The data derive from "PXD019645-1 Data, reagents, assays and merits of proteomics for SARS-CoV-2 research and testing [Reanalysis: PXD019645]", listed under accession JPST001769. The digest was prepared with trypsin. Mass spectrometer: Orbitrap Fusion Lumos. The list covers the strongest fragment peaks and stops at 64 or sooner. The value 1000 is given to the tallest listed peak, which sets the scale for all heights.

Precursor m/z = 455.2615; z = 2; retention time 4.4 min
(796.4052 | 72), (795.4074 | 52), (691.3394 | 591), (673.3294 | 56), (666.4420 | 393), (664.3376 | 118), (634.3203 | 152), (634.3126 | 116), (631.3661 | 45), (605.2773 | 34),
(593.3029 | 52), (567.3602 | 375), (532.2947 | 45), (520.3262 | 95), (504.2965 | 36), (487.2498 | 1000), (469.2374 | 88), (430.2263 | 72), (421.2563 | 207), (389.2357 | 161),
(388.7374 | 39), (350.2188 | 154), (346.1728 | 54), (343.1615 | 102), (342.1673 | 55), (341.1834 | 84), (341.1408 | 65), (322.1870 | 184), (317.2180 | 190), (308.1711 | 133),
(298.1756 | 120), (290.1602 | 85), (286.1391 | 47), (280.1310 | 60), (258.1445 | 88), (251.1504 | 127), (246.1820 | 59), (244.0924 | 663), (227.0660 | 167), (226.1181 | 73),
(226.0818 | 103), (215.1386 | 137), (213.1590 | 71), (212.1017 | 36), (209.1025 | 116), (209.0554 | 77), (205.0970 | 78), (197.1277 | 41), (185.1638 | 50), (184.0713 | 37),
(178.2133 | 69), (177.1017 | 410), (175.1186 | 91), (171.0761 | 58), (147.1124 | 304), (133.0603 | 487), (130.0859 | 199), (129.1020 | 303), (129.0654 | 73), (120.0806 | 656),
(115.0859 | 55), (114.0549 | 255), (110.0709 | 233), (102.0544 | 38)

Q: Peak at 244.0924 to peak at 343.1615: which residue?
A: For a gap of 99.0691, the match is valine (V), with residue mass 99.0684.

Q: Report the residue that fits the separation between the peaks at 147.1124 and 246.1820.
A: Difference 99.0696, in line with valine (V) (residue mass 99.0684).

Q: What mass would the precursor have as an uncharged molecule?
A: Applying (m/z − 1.00728) × 2 yields 908.508 Da.

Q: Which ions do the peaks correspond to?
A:
147.1124  y1
246.1820  y2
317.2180  y3
567.3602  y5
244.0924  b2
343.1615  b3
593.3029  b5
664.3376  b6
129.1020  y1-H2O
130.0859  y1-NH3
389.2357  y7-NH3^2+
226.0818  b2-H2O
227.0660  b2-NH3
308.1711  internal HAV
322.1870  internal LHA
350.2188  internal VLH
421.2563  internal VLHA
110.0709  immonium H

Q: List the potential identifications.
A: DQVLHAVK
Chance of being right: 95%
Not ruled out: -

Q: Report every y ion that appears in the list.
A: y1, y2, y3 and y5.

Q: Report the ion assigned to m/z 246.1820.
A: m/z 246.1820 is y2: the last 2 residues (VK), charge 1+.

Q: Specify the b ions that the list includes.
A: b2, b3, b5 and b6.